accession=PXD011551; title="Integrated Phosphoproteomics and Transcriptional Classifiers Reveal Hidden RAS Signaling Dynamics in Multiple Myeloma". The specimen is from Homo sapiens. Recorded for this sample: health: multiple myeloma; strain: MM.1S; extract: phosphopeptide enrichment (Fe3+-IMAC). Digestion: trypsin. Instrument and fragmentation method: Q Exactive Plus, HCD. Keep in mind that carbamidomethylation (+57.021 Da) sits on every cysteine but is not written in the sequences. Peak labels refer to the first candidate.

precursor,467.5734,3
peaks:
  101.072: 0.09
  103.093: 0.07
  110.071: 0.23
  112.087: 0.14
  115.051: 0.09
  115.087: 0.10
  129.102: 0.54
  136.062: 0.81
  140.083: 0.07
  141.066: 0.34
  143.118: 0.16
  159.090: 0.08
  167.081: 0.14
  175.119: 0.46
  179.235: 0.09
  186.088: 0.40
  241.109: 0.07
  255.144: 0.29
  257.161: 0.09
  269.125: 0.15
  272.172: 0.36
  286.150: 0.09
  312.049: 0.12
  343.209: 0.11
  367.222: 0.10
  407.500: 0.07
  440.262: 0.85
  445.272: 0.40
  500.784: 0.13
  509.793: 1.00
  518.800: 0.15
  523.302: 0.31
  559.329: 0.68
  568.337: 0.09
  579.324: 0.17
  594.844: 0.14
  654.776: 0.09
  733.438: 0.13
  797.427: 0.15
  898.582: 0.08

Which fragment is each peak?
175.119 y1 +R; 272.172 y2 +P; 343.209 y3 +A; 440.262 y4 +P; 115.051 b2 +GG; 186.088 b3 +A; 255.144 y2-NH3; 523.302 y5-H3PO4; 733.438 y7-H3PO4; 367.222 y7-H3PO4++; 445.272 y8-H3PO4++; 509.793 y9-H3PO4++; 559.329 y10-H3PO4++; 594.844 y11-H3PO4++; 286.150 int(ER); 112.087 imm(R-NH3)

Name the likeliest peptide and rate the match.
#1 GGAVERPLT[Phospho]PAPR: 99%

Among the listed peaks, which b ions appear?
b2 and b3.

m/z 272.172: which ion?
The signal at m/z 272.172 is annotated y2: the last 2 residues (PR), charge 1+.